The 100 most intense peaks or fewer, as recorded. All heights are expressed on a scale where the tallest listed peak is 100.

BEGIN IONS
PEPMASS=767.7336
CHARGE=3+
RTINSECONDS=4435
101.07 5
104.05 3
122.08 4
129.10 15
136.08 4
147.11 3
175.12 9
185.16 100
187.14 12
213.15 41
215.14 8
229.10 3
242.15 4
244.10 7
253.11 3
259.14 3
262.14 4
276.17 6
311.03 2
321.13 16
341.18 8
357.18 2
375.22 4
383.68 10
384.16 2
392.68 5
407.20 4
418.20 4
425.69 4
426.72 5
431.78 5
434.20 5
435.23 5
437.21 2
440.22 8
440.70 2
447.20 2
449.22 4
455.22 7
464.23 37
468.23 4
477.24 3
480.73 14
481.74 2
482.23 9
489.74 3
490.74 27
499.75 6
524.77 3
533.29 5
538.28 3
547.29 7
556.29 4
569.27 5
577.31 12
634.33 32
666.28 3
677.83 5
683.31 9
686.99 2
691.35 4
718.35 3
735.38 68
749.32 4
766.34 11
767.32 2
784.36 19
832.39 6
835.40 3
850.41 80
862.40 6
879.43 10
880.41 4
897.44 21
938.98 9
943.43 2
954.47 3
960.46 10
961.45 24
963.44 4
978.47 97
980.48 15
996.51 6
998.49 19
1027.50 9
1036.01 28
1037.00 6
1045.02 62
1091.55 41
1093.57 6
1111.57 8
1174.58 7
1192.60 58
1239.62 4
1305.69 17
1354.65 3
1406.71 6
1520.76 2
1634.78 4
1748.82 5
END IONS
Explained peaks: y1 175.12 | y2 276.17 | y3 407.20 | y4 464.23 | y5 577.31 | y6 634.33 | y7 735.38 | y8 850.41 | y9 978.47 | y9++ 489.74 | y10 1091.55 | y11 1192.60 | y12 1305.69 | y14 1520.76 | y17++ 938.98 | y19++ 1045.02 | b9 996.51 | y2-NH3 259.14 | y4-NH3 447.20 | y7-NH3 718.35 | y8-H2O 832.39 | y9-H2O 960.46 | y9-NH3 961.45 | y9-H2O++ 480.73 | y19-H2O++ 1036.01 | a2 185.16 | int TL-CO 187.14 | int TL 215.14 | int NN 229.10 | int IQ 242.15 | int PDK 341.18 | int IQD 357.18 | int PDKN 455.22 | int PDKNN 569.27 | int PDKNNN 683.31 | immonium Q 101.07 | immonium M 104.05
Top candidate: IVPDKNNNTLTIQDTGIGMTR
Confidence in the match: confident
Could also be: none
Modified residues: none
Mass error: -0.2 ppm
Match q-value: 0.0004
Observed mass: 2300.179 Da

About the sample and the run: Organism(s): Paramecium tetraurelia. The sample: material: whole-cell extract; time: beginning of sexual cycle (meiosis); medium: WGP medium, then starved; extract: anti-FLAG immunoprecipitate. Proteins were cut into peptides with trypsin. The instrument in this experiment was Q Exactive.